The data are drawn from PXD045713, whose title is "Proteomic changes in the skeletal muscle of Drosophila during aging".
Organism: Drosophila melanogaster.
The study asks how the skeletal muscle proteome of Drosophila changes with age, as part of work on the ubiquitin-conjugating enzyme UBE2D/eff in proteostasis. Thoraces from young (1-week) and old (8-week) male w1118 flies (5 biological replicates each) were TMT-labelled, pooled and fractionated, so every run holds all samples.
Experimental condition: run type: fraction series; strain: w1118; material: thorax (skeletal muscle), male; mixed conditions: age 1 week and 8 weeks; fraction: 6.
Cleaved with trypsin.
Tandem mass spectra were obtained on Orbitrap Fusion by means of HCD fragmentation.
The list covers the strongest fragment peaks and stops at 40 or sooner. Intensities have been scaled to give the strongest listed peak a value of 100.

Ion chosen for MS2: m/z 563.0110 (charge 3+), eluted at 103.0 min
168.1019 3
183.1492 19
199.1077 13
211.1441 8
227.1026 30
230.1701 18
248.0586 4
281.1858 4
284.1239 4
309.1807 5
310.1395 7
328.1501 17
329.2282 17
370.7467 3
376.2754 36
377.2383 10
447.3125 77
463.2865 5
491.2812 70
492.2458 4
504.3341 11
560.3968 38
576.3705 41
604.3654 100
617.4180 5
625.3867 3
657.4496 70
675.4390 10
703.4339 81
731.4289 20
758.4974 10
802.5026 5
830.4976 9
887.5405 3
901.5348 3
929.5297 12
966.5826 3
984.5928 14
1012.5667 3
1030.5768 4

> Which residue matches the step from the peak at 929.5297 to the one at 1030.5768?
A gap of 101.0471 fits threonine (T), residue mass 101.0477.

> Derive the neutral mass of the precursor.
The value is 1686.011 Da, the product of (m/z − 1.00728) and 3.

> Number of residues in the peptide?
Its length is 11 residues.

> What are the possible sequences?
[+229.1629]-FNIVPETPLAK[+229.1629] (confidence 0.99)

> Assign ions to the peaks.
- b3, 604.3654
- b4, 703.4339
- y2, 447.3125
- b2, 491.2812
- y4, 657.4496
- a3, 576.3705
- y3, 560.3968
- y1, 376.2754
- int(PE), 227.1026
- int(PL-CO), 183.1492
- whole tag, 230.1701
- y4^2+, 329.2282
- int(PET), 328.1501
- y7, 984.5928
- int(TP), 199.1077
- b6, 929.5297
- y5, 758.4974
- a4, 675.4390
- b1, 377.2383
- int(PL), 211.1441
- int(PET-H2O), 310.1395
- a2, 463.2865
- b7, 1030.5768
- y7-H2O, 966.5826
- y5-H2O^2+, 370.7467
- a6, 901.5348
- y6, 887.5405
- b7-H2O, 1012.5667

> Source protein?
Secretory 24CD, isoform C (Sec24CD, M9PC99), residues 1119 to 1129.